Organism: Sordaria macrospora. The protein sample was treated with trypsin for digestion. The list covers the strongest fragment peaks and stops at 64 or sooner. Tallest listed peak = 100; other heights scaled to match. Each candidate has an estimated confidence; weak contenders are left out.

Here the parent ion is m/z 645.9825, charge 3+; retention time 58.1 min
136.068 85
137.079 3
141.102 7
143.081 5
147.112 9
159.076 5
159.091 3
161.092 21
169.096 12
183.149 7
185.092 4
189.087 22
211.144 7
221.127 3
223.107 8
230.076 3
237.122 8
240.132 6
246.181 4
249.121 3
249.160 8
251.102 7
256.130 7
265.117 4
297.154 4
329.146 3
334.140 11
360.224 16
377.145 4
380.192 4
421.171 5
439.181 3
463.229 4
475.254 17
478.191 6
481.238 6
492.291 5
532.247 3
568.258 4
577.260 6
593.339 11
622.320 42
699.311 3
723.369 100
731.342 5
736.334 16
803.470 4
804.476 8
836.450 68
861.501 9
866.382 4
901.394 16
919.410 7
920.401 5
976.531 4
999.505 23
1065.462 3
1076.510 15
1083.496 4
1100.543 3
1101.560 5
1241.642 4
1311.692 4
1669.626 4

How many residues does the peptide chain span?
18 residues long.

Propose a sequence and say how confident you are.
TSYSPAAGTTYITFDNVK
Match probability: 99%

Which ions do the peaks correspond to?
mz,ion
141.102,internal-PA-CO
143.081,internal-AA
147.112,y1
159.076,internal-GT
161.092,a2
169.096,internal-PA
185.092,internal-SP
189.087,b2
221.127,internal-TF-CO
223.107,internal-SY-CO
230.076,internal-DN
237.122,internal-TY-CO
240.132,internal-PAA
246.181,y2
249.121,internal-TF
251.102,internal-SY
256.130,internal-SPA
265.117,internal-TY
297.154,internal-PAAG
329.146,internal-DNV
334.140,b3-H2O
360.224,y3
377.145,internal-FDN
421.171,b4-H2O
439.181,b4
475.254,y4
478.191,internal-TFDN
622.320,y5
723.369,y6
836.450,y7
919.410,b10-H2O
999.505,y8

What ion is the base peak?
m/z 723.369 is assigned as y6, that is, the last 6 residues (TFDNVK), charge 1+.